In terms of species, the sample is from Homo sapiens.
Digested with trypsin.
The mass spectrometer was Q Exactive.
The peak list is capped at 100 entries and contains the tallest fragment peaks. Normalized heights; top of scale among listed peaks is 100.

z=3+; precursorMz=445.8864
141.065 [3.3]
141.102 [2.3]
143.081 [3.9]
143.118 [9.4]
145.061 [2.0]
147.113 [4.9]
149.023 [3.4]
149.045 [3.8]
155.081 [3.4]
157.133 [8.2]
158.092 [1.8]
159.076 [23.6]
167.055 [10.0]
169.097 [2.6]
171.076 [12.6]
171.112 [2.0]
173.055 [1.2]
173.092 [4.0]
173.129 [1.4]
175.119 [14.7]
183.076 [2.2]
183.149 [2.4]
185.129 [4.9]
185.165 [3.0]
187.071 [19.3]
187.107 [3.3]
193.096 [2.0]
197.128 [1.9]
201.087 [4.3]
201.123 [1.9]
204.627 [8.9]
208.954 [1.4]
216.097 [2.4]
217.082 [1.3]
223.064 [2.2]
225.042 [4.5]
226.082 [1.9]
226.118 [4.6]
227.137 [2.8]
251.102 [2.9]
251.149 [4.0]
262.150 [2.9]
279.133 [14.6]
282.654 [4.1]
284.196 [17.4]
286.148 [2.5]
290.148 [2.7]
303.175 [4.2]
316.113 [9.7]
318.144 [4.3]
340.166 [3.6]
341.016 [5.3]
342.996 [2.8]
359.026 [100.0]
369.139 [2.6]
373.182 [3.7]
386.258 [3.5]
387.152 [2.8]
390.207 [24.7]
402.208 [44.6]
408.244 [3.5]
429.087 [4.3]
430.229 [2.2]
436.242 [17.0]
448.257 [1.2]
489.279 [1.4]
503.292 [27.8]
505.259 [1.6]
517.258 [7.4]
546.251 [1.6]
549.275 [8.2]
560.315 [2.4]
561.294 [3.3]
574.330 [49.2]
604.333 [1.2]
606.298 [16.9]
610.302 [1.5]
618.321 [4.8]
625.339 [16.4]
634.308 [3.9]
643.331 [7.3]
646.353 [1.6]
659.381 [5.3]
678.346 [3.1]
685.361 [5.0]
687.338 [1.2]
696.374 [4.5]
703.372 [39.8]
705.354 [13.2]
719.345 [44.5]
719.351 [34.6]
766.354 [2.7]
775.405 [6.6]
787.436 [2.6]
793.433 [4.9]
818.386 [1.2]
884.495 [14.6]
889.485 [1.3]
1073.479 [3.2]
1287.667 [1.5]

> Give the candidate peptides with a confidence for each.
TTNRC(cam)EALSQR
Match probability: 99%
Not ruled out: n/a

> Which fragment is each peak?
y1 at 175.119 | y2 at 303.175 | y3 at 390.207 | y4 at 503.292 | y5 at 574.330 | y6 at 703.372 | y1-NH3 at 158.092 | y2-NH3 at 286.148 | y3-NH3 at 373.182 | y6-H2O at 685.361

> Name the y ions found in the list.
y1, y2, y3, y4, y5 and y6.

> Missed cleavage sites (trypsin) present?
The missed-cleavage count is 1, with no cut after R4.

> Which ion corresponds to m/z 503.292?
m/z 503.292 is assigned as y4, that is, the last 4 residues (LSQR), charge 1+.

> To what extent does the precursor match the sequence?
The expected m/z is 445.8860, making the error +1.0 ppm.